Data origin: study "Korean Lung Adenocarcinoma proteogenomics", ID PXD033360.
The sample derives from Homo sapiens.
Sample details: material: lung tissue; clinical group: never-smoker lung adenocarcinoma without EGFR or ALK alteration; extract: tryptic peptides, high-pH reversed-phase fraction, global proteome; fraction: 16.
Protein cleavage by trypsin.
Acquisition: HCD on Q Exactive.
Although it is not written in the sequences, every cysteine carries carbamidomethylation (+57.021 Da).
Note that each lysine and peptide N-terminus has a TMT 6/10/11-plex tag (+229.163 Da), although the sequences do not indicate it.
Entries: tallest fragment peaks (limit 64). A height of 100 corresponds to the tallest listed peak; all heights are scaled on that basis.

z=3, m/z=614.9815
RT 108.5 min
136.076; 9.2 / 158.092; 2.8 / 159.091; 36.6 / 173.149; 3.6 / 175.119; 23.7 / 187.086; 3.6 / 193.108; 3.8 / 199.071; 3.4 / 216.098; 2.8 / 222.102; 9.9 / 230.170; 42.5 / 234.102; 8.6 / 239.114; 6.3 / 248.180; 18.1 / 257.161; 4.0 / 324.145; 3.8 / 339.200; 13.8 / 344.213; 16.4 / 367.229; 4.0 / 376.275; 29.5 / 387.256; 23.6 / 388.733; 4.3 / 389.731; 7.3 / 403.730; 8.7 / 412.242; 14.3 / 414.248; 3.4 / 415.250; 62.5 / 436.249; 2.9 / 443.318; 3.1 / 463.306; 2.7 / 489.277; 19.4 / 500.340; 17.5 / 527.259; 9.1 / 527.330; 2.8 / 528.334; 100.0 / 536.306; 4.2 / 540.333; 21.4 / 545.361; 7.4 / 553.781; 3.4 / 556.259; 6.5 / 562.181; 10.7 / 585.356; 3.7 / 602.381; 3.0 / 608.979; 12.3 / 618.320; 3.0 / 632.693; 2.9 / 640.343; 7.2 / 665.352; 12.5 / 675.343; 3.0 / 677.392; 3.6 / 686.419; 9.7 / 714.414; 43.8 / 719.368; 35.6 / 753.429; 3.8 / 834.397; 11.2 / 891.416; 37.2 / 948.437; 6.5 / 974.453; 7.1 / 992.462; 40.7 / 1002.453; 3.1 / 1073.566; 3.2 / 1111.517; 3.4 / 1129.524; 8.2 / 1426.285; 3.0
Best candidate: NALWHTGDTESQVR (prob. 99%)
Formula: C76[13C]4H124N23[15N]O26 | Calculated monoisotopic mass: 1841.9223 Da | Precursor error: +0.2 ppm | Share of listed intensity explained: 69% | Protein: Cartilage oligomeric matrix protein (COMP, P49747) | Residues: 652-665 | Species: Homo sapiens | Residues the ladder does not order: S11-V13
What each peak is: 158.092 = y1-NH3, 159.091 = imm W, 175.119 = y1, 216.098 = SQ internal, 230.170 = intact tag, 239.114 = HT internal, 257.161 = y2-NH3, 324.145 = WH internal, 344.213 = b1, 387.256 = a2, 415.250 = b2, 489.277 = y4, 500.340 = a3, 528.334 = b3, 553.781 = b8-H2O++, 556.259 = y10-H2O++, 608.979 = p-H2O+++, 618.320 = y5, 686.419 = a4, 714.414 = b4, 719.368 = y6, 834.397 = y7, 891.416 = y8, 974.453 = y9-H2O, 992.462 = y9, 1111.517 = y10-H2O, 1129.524 = y10